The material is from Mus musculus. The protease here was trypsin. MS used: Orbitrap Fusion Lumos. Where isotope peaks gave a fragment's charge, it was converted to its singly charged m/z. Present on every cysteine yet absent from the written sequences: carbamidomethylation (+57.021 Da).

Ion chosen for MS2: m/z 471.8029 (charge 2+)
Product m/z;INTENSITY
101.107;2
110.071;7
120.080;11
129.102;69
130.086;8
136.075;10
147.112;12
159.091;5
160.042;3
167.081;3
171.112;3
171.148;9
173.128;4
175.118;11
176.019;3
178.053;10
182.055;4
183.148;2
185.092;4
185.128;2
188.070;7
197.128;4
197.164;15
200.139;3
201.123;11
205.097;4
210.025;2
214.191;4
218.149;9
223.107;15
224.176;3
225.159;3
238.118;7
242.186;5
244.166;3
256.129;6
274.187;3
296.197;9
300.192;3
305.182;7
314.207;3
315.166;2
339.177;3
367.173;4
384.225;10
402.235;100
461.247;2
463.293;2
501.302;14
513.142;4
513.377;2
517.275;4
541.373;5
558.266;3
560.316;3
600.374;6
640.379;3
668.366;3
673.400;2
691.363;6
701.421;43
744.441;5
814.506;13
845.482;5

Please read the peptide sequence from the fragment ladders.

Taking the precursor at m/z 471.8029 with its charge of 2+, we get a neutral mass of 941.591 Da.

From the C-terminus, the y series, with water plus one proton (19.018) as its origin:
y1 147.112: +128.094 = K
y2 218.149: +71.037 = A
y3 305.182: +87.033 = S
y4 402.235: +97.053 = P
y5 501.302: +99.067 = V
y6 600.374: +99.072 = V
y7 701.421: +101.047 = T
y8 814.506: +113.085 = L/I
Intact peptide (MH+) less the final y ion: 128.09 = K

Start at 1.007 (a proton) and follow the b series from the N-terminus:
b2 242.186: +241.179 = a gap (could be K + L/I, in either order)
b 541.373: +299.187 = an unassigned stretch

Answer: the peptide is KITVVPSAK, with calculated mass 941.591 Da. The ladders do not distinguish L from I.

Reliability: 99%
Peak annotations:
101.107  a1
129.102  y1-H2O
130.086  y1-NH3
147.112  y1
167.081  int PS-H2O
185.092  int PS
197.128  int VP
200.139  y2-H2O
201.123  y2-NH3
214.191  a2
218.149  y2
224.176  b2-H2O
225.159  b2-NH3
238.118  int PSA-H2O
242.186  b2
256.129  int PSA
296.197  int VVP
300.192  int TVV
305.182  y3
314.207  int ITV
384.225  y4-H2O
402.235  y4
463.293  parent-NH3 2+
501.302  y5
513.377  a5
541.373  b5
600.374  y6
701.421  y7
814.506  y8